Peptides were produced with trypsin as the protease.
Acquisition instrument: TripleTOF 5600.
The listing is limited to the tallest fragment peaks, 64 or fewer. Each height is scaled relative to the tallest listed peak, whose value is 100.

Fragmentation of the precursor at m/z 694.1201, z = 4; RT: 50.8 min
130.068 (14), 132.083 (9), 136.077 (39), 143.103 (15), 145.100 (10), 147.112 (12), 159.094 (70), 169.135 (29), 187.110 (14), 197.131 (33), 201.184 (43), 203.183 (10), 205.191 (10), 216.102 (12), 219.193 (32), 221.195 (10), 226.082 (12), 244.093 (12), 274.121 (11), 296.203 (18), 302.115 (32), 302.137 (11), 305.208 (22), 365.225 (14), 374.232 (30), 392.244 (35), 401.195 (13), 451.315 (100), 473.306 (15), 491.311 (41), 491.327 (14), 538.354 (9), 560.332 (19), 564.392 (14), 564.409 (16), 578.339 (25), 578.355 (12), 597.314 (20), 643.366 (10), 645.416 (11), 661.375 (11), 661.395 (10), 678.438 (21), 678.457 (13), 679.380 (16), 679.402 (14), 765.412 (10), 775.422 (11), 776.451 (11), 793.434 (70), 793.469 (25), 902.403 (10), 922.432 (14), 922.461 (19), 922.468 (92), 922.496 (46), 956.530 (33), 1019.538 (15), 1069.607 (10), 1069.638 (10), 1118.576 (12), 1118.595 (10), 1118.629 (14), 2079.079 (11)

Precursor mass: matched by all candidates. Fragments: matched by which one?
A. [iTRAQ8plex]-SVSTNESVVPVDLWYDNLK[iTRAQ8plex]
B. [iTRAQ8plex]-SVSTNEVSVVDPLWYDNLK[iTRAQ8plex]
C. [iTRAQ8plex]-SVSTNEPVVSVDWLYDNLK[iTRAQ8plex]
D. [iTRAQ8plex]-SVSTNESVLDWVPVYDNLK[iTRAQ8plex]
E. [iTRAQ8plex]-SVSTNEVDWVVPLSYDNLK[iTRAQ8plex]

(C)
The matched b and y ions number 11 for A, 11 for B, 14 for C, 11 for D and 11 for E.

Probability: 99%
Fragment matches:
mz,ion
136.077,immonium Y
159.094,immonium W
226.082,int NE-H2O
244.093,int NE
392.244,b1
451.315,y1
473.306,b2-H2O
491.311,b2
560.332,b3-H2O
564.409,y2
578.339,b3
661.375,b4-H2O
678.438,y3
679.402,b4
775.422,b5-H2O
776.451,y4-NH3
793.434,b5
793.469,y4
922.468,b6
956.530,y5
1019.538,b7
1069.607,y6
1118.595,b8